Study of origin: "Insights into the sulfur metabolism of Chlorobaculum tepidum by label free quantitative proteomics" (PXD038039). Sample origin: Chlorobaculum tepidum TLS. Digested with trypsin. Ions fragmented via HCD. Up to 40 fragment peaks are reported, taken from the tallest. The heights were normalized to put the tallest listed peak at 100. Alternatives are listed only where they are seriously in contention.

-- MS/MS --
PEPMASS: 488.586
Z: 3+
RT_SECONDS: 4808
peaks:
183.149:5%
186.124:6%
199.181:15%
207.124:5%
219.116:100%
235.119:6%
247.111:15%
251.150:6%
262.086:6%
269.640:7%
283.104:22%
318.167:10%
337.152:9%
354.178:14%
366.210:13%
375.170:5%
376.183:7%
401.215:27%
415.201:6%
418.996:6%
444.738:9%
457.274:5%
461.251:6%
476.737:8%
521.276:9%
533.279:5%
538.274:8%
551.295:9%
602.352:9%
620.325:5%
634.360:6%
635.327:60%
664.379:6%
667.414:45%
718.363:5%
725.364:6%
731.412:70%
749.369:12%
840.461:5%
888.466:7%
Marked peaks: 401.215 y3 +PER; 538.274 y4 +H; 269.640 y4^2; 635.327 y5 +P; 318.167 y5^2; 476.737 y8^2 +GLM(+15.99); 533.279 y9^2 +L; 718.363 y6-CH4SO; 888.466 y8-CH4SO; 444.738 y8-CH4SO^2; 283.104 b3-NH3; 551.295 b6-H2O; 664.379 b7-H2O; 415.201 int(GLM(+15.99)P)
Interpretation: QGNVLGLM(+15.99)PHPER (strong, 90%)
Chemical formula: C62H102N20O19S
Monoisotopic mass: 1462.7351 Da
Share of listed intensity explained: 32%
Bonds covered: 5 of 12
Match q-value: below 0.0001
Protein match: Phosphoribosylformylglycinamidine synthase subunit PurQ (purQ, Q8KCS5)
Protein positions: 197-209
Organism: Chlorobaculum tepidum
Measured neutral mass: 1462.736 Da
Residues whose order the peaks leave open: Q1-V4, G6-M8, P11-R13